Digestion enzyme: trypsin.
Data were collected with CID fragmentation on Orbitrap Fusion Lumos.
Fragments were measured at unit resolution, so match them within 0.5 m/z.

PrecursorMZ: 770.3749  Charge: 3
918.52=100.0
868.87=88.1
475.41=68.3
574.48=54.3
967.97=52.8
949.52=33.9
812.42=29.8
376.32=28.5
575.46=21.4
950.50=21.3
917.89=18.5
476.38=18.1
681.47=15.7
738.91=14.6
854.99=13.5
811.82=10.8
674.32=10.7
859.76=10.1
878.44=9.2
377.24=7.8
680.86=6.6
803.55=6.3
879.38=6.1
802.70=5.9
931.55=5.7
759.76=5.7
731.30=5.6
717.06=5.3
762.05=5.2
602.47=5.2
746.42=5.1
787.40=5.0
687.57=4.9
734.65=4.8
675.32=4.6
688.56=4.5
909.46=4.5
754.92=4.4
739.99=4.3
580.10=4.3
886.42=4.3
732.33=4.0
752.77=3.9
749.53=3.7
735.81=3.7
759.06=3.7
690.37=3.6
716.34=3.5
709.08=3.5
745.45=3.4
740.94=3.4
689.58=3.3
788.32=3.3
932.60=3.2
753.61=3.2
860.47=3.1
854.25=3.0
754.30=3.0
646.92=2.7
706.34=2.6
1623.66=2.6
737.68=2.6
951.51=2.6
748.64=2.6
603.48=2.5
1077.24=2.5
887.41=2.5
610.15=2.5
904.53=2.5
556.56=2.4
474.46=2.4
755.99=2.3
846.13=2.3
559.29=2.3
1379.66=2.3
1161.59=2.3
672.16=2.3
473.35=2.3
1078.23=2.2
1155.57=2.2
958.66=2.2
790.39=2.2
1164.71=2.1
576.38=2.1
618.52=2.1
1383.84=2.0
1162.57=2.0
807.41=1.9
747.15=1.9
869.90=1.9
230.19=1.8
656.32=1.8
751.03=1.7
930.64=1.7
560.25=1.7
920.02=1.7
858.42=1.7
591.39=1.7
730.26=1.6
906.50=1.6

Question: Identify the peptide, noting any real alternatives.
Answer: (tmt)-NEEEM(ox)APDGC(cam)EDIVVK(tmt)
Match confidence: high, 99%

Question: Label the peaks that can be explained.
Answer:
475.41,y2
574.48,y3
949.52,b6
376.32,y1
575.46,y3 isotope
950.50,b6 isotope
917.89,b14++
476.38,y2 isotope
811.82,b12++
859.76,b13-H2O++ or b13-NH3++
878.44,b5
377.24,y1 isotope
879.38,b5 isotope
731.30,b4
602.47,b3
687.57,y4
716.34,y11++
754.30,b11++
603.48,b3 isotope
1161.59,b8
473.35,b2
1162.57,b8 isotope

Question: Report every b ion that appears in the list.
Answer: b2, b3, b4, b5, b6, b8, b11, b12 and b14.

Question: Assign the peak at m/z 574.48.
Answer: m/z 574.48 is labelled y3, which refers to the last 3 residues (VVK), charge 1+.

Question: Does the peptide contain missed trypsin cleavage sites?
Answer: No missed sites.

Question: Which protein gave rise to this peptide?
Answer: Microtubule-associated protein 9 (MAP9, Q49MG5), residues 112 to 127.